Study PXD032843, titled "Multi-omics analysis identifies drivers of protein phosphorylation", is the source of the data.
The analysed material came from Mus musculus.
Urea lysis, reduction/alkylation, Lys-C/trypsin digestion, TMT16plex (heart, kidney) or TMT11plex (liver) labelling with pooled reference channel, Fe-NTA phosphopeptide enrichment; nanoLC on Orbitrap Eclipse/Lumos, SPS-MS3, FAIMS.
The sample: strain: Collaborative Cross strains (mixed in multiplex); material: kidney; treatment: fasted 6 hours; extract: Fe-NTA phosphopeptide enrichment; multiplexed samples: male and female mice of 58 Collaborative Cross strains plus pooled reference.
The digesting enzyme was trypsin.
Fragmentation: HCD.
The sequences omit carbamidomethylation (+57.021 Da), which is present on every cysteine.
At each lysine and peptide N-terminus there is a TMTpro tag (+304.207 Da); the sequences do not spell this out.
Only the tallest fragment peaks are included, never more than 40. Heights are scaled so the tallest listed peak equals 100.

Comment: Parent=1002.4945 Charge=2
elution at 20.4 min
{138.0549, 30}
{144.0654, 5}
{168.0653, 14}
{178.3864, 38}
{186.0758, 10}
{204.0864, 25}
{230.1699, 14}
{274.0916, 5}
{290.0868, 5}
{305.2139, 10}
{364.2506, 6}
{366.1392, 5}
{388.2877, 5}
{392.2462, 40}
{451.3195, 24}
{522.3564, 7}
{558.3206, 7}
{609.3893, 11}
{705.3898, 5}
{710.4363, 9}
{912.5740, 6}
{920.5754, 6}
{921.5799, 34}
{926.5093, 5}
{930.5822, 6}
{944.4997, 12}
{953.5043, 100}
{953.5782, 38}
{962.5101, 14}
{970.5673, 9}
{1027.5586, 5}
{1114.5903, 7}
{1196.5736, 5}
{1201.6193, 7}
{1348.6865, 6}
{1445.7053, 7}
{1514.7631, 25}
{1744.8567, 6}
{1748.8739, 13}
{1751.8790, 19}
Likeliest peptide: SPS(+79.97)FSSTSETSAK
How sure: 98%
PTMs: phosphorylation on S3
Precursor mass error: -0.1 ppm
Protein: Trafficking protein particle complex subunit 12 (Trappc12, Q8K2L8)
Position in protein: 232-244
Species: Mus musculus
Precursor neutral mass: 2002.974 Da
Peak annotations: y1 +K = 451.3195, y2 +A = 522.3564, y3 +S = 609.3893, y4 +T = 710.4363, y6 +SE = 926.5093, y7 +T = 1027.5586, y8 +S = 1114.5903, y9 +S = 1201.6193, y10 +F = 1348.6865, b1 +S = 392.2462, y12-H3PO4 = 1514.7631, b3-H3PO4 = 558.3206, b4-H3PO4 = 705.3898, b9-H3PO4 = 1196.5736, a1 = 364.2506, precursor-H3PO4^2+ = 953.5043, tag ion = 305.2139